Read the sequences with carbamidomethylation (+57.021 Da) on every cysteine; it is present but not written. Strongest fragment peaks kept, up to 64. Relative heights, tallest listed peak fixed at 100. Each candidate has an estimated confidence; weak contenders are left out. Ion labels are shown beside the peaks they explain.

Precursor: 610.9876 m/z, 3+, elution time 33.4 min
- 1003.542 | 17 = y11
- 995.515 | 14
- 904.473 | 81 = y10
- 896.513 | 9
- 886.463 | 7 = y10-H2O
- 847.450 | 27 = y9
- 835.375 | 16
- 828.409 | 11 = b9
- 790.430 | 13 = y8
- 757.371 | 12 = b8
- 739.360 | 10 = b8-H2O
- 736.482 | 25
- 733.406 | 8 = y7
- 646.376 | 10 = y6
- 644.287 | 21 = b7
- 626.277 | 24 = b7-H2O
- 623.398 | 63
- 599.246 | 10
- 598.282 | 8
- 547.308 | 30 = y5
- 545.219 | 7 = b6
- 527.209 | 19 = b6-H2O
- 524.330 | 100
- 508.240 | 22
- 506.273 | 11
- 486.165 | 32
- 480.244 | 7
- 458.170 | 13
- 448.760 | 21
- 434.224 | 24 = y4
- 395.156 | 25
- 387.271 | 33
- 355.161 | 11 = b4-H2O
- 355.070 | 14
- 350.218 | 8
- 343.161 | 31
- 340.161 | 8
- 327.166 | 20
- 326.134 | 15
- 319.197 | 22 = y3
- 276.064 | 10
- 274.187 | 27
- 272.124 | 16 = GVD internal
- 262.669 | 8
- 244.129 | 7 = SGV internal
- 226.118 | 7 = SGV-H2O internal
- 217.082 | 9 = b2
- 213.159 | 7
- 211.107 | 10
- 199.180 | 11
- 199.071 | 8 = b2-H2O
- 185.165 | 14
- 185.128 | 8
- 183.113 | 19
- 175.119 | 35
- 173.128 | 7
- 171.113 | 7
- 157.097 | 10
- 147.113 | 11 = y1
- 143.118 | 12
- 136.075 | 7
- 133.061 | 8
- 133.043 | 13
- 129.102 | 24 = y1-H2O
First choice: ESGVDGVLAVGGGSVIDTAK [secure, 99%]
Modified residues: none
Share of listed intensity explained: 38%
Cleavages seen: 14 of 19

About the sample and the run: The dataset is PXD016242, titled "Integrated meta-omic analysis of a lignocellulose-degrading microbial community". Experimental condition: organism: SEM1b microbial consortium (Ruminiclostridium thermocellum, Coprothermobacter proteolyticus, Methanothermobacter thermautotrophicus and others); material: cells from culture; medium: spruce cellulose medium; time: 13 h. Proteins were digested with trypsin. Acquisition details: instrument Q Exactive, fragmentation HCD.